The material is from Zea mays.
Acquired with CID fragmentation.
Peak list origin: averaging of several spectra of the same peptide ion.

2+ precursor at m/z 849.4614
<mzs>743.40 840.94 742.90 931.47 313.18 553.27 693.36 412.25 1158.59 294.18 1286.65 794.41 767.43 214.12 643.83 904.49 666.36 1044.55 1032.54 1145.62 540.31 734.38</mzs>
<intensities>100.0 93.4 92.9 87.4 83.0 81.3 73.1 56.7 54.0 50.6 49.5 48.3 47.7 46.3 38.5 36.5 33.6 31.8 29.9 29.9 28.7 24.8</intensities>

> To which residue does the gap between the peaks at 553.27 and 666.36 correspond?
It works out to 113.09, which fits leucine or isoleucine (L/I) (residue mass 113.08).

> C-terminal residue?
Lysine (K)

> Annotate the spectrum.
  294.18 y2 +FK
  553.27 y4 +C[+57.0215]V
  666.36 y5 +I
  794.41 y6 +Q
  931.47 y7 +H
  1044.55 y8 +L
  1158.59 y9 +N
  1286.65 y10 +Q
  643.83 y10²⁺
  693.36 y11²⁺ +V
  742.90 y12²⁺ +V
  214.12 b2 +NV
  313.18 b3 +V
  412.25 b4 +V
  540.31 b5 +Q
  767.43 b7 +NL
  904.49 b8 +H
  1032.54 b9 +Q
  1145.62 b10 +I
  734.38 y12-NH3²⁺
  840.94 p-NH3²⁺
  743.40 y12²⁺ M+1

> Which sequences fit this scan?
1. NVVVQNLHQIC[+57.0215]VFK | 99%

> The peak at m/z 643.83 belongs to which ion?
m/z 643.83: y10²⁺, the last 10 residues (QNLHQICVFK), charge 2+.

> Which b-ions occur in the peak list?
b2, b3, b4, b5, b7, b8, b9 and b10.

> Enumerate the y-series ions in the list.
y2, y4, y5, y6, y7, y8, y9, y10, y11 and y12.